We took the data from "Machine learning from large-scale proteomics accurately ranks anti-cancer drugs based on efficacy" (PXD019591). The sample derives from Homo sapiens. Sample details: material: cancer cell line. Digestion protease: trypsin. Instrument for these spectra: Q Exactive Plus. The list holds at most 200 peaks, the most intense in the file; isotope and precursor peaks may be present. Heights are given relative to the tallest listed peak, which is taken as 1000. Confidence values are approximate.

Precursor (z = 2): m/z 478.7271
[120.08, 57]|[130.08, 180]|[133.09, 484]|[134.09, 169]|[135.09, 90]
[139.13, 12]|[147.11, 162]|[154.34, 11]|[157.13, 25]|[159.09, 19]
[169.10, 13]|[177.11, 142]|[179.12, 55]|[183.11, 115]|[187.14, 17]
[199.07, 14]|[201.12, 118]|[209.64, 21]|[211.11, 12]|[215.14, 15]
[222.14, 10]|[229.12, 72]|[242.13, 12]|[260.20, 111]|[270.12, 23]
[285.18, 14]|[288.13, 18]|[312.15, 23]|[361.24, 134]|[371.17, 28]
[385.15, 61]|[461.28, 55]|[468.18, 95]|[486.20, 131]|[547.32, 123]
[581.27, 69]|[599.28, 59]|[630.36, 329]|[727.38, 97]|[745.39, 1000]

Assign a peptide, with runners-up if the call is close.
LDT(ph)WTLK
Match probability: 0.99
Other contenders: none close

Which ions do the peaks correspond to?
[(147.11, "y1"), (159.09, "immonium W"), (187.14, "int(TL-CO)"), (201.12, "a2"), (211.11, "b2-H2O"), (215.14, "int(TL)"), (229.12, "b2"), (260.20, "y2"), (270.12, "int(WT-H2O)"), (288.13, "int(WT)"), (312.15, "b3-H3PO4"), (361.24, "y3"), (547.32, "y4"), (599.28, "b5-H3PO4"), (630.36, "y5-H3PO4"), (745.39, "y6-H3PO4")]

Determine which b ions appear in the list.
b2.